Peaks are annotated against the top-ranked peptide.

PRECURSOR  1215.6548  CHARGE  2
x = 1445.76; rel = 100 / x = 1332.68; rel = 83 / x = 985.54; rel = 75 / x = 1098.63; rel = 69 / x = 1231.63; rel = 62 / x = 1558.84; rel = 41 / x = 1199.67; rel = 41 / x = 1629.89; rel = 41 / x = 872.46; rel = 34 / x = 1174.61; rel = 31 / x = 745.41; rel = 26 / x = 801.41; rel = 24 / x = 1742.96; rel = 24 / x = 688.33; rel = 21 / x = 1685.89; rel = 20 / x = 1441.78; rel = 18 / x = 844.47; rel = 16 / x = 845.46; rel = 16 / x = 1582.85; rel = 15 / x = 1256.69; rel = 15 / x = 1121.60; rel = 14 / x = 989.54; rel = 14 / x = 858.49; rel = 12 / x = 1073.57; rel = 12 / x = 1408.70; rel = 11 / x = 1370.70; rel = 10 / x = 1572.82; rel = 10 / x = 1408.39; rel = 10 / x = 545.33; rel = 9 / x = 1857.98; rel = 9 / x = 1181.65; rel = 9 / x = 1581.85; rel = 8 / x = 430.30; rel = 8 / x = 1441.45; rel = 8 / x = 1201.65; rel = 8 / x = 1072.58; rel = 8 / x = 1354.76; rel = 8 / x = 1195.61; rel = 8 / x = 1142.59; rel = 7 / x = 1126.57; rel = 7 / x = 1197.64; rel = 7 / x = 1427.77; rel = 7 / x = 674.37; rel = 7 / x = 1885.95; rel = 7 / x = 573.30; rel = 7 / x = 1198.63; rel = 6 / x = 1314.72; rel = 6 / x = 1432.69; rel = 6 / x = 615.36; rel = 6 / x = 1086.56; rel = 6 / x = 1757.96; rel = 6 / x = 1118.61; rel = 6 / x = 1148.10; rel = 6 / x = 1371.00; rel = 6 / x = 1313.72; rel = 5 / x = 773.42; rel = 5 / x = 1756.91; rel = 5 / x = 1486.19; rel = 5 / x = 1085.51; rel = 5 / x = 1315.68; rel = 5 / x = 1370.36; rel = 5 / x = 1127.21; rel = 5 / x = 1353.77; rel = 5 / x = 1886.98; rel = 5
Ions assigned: 430.30 y4; 545.33 y5; 674.37 y6; 745.41 y7; 858.49 y8; 989.54 y9; 1174.61 y11; 1231.63 y12; 1332.68 y13; 1445.76 y14; 1558.84 y15; 1629.89 y16; 1742.96 y17; 1857.98 y18; 573.30 b5; 688.33 b6; 801.41 b7; 872.46 b8; 985.54 b9; 1098.63 b10; 1199.67 b11; 1256.69 b12; 1313.72 b13; 1441.78 b14; 1572.82 b15; 1685.89 b16; 1756.91 b17; 1885.95 b18; 1142.59 b22++; 1427.77 y14-H2O; 1181.65 b11-H2O; 773.42 a7; 1314.72 b13 isotope
Proposed sequence: KAMLEDIAILTGGQMIAEDLGLK [high, 99%]
Modified residues: none; Formula: C106H184N26O34S2; Precursor error: +1.7 ppm; Matched intensity: 77%; Bonds covered: 16 of 22; Order taken from the database: K1-E5, L20-L22

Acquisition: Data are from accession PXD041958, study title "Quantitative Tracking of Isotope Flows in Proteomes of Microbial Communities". Conditions of this sample: organism: acid mine drainage microbial community; material: biofilm; time: time point 0; setting: laboratory bioreactor, 40 °C, aerobic. Proteins were proteolysed with trypsin. Spectra were acquired by CID fragmentation; the instrument was LTQ Orbitrap Velos.